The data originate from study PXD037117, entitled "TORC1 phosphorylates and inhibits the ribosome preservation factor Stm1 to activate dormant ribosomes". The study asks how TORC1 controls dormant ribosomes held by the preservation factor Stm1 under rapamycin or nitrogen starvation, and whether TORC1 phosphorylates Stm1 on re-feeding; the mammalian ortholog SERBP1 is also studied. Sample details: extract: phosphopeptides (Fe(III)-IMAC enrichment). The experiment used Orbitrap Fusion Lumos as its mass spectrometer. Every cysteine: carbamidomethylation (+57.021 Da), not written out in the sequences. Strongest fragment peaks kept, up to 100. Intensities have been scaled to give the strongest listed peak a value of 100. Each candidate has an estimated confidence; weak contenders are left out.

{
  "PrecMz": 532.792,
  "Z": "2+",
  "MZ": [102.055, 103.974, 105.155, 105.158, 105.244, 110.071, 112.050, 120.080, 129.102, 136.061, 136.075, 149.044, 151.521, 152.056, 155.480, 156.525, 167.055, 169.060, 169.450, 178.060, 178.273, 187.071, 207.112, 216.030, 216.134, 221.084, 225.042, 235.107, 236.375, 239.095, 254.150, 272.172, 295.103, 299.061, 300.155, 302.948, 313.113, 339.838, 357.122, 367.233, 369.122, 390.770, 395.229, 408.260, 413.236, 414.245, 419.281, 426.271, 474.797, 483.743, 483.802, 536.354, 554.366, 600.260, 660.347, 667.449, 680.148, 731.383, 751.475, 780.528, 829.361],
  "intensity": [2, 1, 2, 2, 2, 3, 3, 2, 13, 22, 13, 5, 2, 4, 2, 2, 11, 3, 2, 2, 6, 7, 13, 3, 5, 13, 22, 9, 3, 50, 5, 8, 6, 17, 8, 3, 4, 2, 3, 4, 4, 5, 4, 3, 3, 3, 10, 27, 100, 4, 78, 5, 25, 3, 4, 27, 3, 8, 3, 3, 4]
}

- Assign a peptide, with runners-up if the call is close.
  1. EGIIKPIS[Phospho]K (prob. 0.99)

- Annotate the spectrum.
  102.06 [a1] | 129.10 [y1-18] | 169.06 [b2-18] | 187.07 [b2] | 216.13 [y2-98] | 300.16 [b3] | 367.23 [b7-18^2] | 390.77 [y7-98^2] | 395.23 [b4-18] | 413.24 [b4] | 419.28 [y8-98^2] | 426.27 [y4-98] | 483.80 [parent-98^2] | 554.37 [y5-98] | 667.45 [y6-98] | 751.48 [b7] | 780.53 [y7-98]

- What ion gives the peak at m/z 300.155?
  m/z 300.155 is b3: the first 3 residues (EGI), charge 1+.

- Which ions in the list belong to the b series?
  b2, b3, b4 and b7.